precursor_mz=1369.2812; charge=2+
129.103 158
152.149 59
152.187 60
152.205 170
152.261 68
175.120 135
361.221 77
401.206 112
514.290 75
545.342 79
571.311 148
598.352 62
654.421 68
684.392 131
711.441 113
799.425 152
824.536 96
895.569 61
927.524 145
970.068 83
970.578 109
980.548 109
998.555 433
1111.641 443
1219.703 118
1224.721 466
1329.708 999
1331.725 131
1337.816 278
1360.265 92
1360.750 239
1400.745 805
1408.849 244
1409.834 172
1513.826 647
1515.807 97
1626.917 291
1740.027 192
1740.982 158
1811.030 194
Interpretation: IADTLGLDKALIIAPEENTTLALSVR, probability 0.99
Monoisotopic mass: 2736.5273 Da; Explained intensity: 77%; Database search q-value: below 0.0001; From protein: Large ribosomal subunit protein uL4 (rplD, Q72CH9); Residues: 142-167; Stretches of unproven order: I1-D3, P15-L21, A22-L23, S24-V25
Annotated peaks:
175.12 y1
361.22 y3
401.21 b4
514.29 b5
545.34 y5
571.31 b6
684.39 b7
799.43 b8
927.52 b9
970.07 y18²⁺
970.58 y18²⁺ isotope
980.55 b10-H2O
998.56 b10
1111.64 b11
1219.70 y23²⁺
1224.72 b12
1329.71 y12
1337.82 b13
1360.27 p-H2O²⁺
1400.75 y13
1408.85 b14
1513.83 y14
1626.92 y15
1811.03 y17

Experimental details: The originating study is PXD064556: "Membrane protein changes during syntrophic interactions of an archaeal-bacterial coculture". The study's record names Nitratidesulfovibrio vulgaris str. Hildenborough and Methanococcus maripaludis S2. Conditions of this sample: material: whole cells; medium: CCMA medium, anaerobic, 37 °C; time: stationary phase. Enzyme: trypsin. Acquired on Orbitrap Exploris 480 with HCD.